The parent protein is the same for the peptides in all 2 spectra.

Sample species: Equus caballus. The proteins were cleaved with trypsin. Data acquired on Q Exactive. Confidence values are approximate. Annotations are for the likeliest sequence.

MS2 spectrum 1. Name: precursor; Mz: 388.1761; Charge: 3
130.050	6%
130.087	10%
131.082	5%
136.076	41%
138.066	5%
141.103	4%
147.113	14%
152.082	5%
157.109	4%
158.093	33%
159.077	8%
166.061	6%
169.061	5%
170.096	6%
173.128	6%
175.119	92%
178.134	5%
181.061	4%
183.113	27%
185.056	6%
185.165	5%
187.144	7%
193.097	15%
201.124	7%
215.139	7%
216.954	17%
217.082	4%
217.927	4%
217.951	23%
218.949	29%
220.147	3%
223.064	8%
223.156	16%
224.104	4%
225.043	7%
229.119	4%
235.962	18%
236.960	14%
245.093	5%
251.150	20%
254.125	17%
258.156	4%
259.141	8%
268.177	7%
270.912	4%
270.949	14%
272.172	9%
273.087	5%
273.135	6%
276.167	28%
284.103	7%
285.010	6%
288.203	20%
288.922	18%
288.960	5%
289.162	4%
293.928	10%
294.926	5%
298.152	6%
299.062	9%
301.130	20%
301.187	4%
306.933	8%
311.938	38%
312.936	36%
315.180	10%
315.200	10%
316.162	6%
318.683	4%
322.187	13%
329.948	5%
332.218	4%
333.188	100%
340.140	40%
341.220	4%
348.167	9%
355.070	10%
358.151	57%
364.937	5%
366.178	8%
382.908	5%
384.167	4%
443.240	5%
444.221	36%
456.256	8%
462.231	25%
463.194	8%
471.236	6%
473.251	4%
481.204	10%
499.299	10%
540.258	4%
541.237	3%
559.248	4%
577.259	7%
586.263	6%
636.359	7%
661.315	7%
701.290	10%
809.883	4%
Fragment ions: 175.119 = y1 +R | 276.167 = y2 +T | 333.188 = y3 +G | 462.231 = y4 +E | 577.259 = y5 +D | 358.151 = b3 +GYH | 471.236 = b4 +L | 586.263 = b5 +N[+0.9840] | 701.290 = b6 +D | 157.109 = y1-H2O | 158.093 = y1-NH3 | 258.156 = y2-H2O | 259.141 = y2-NH3 | 315.180 = y3-H2O | 316.162 = y3-NH3 | 444.221 = y4-H2O | 559.248 = y5-H2O | 340.140 = b3-H2O | 193.097 = a2 | 443.240 = a4 | 131.082 = int GT-CO | 159.077 = int GT | 201.124 = int LN[+0.9840]-CO | 223.156 = int HL-CO | 229.119 = int LN[+0.9840] | 251.150 = int HL | 273.135 = int YH-CO | 301.130 = int YH | 366.178 = int HLN[+0.9840] | 481.204 = int HLN[+0.9840]D | 136.076 = Imm-Y
Ranking:
  GYHLN[+0.9840]DEGTR - 99%

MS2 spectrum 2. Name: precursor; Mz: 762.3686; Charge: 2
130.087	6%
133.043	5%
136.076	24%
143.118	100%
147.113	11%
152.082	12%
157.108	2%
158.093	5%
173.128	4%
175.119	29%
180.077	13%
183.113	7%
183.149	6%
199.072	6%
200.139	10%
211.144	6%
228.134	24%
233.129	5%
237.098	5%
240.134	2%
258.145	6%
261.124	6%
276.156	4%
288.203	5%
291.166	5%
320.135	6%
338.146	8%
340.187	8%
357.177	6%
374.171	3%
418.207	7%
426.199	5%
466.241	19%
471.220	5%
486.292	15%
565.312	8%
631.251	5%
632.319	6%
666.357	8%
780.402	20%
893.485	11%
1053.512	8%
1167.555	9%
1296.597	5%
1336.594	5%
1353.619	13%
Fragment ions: 175.119 = y1 +R | 466.241 = y4 +GSF | 565.312 = y5 +V | 666.357 = y6 +T | 780.402 = y7 +N | 893.485 = y8 +I | 1053.512 = y9 +C[+57.0215] | 1167.555 = y10 +N | 1296.597 = y11 +E | 1353.619 = y12 +G | 228.134 = b2 +[+57.0215]-LG | 357.177 = b3 +E | 471.220 = b4 +N | 631.251 = b5 +C[+57.0215] | 157.108 = y1-H2O | 158.093 = y1-NH3 | 1336.594 = y12-NH3 | 143.118 = a1 | 200.139 = a2 | 240.134 = int TVG-H2O | 258.145 = int TVG | 133.043 = Imm-C(cam)
Ranking:
  [+57.0215]-LGENC[+57.0215]INTVGSFR - 85%

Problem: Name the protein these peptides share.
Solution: Fibulin-1 (FBLN1, A0A3Q2GXX5).

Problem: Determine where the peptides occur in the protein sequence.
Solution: LGENCINTVGSFR (231-243), GYHLNDEGTR (346-355).

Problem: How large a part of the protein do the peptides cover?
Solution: 3%, that is 23 of 705 residues.